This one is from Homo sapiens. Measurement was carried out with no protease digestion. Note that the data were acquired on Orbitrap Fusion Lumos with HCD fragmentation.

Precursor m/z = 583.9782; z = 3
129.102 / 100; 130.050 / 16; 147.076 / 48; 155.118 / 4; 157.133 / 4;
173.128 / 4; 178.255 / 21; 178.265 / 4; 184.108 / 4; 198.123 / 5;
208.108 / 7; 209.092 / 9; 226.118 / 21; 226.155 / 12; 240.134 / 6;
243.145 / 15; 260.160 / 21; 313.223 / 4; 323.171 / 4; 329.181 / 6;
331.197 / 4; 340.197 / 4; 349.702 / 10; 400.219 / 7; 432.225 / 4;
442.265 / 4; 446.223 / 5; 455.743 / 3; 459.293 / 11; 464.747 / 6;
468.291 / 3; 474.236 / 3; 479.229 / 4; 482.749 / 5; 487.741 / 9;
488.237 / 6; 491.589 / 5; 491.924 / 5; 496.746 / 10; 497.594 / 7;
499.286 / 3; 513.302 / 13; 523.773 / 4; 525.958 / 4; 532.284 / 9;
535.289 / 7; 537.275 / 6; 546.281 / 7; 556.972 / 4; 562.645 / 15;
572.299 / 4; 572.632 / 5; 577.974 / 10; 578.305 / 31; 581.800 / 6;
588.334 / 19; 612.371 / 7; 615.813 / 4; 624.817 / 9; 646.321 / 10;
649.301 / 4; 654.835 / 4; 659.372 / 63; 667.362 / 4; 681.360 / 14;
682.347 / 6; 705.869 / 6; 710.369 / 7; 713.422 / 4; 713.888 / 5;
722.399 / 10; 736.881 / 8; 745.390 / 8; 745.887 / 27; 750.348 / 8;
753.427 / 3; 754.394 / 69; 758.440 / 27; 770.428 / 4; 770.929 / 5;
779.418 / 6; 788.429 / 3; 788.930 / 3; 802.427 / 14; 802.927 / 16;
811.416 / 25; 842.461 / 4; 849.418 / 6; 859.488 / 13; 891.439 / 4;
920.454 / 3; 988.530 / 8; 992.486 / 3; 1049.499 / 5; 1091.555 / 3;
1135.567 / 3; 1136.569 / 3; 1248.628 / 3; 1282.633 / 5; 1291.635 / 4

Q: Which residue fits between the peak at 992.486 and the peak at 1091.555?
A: Observed 99.069, residue mass 99.068, matched to valine (V).

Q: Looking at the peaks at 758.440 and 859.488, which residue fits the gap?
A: Spacing 101.048 -> threonine (T), residue mass 101.048.

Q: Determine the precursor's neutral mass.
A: 1748.913 Da. Working: subtract the proton mass 1.00728 from the m/z, then multiply by 3.

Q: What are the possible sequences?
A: KNPKFM[+15.9949]ETVAEKALQ
ID confidence: almost certain
Other candidates: none in contention

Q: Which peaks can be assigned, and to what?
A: 130.050 = y1-NH3, 147.076 = y1, 226.118 = b2-NH3, 226.155 = internal PK, 243.145 = b2, 260.160 = y2, 313.223 = internal KAL, 323.171 = b3-NH3, 329.181 = internal AEK, 331.197 = y3, 340.197 = b3, 400.219 = internal AEKA, 442.265 = y4-NH3, 446.223 = b7^2, 459.293 = y4, 468.291 = b4, 487.741 = b8-H2O^2, 488.237 = b8-NH3^2, 496.746 = b8^2, 537.275 = b9-H2O^2, 546.281 = b9^2, 562.645 = precursor-CH4SO^3, 577.974 = precursor-H2O^3, 578.305 = precursor-NH3^3, 581.800 = b10^2, 588.334 = y5, 646.321 = b11^2, 649.301 = internal PKFM[+15.9949]E, 659.372 = y6, 705.869 = y12^2, 710.369 = b12^2, 722.399 = y13-CH4SO^2, 736.881 = b13-H2O^2, 745.390 = y13-H2O^2, 745.887 = b13^2, 750.348 = internal PKFM[+15.9949]ET, 754.394 = y13^2, 758.440 = y7, 779.418 = y14-CH4SO^2, 802.427 = b14^2, 802.927 = b14^2 13C, 811.416 = y14^2, 842.461 = y8-NH3, 859.488 = y8, 891.439 = b7, 988.530 = y9, 992.486 = b8, 1091.555 = b9, 1135.567 = y10, 1136.569 = y10 13C, 1282.633 = y11, 1291.635 = b11

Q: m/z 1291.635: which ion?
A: m/z 1291.635, ion b11, the first 11 residues (KNPKFMETVAE), charge 1+.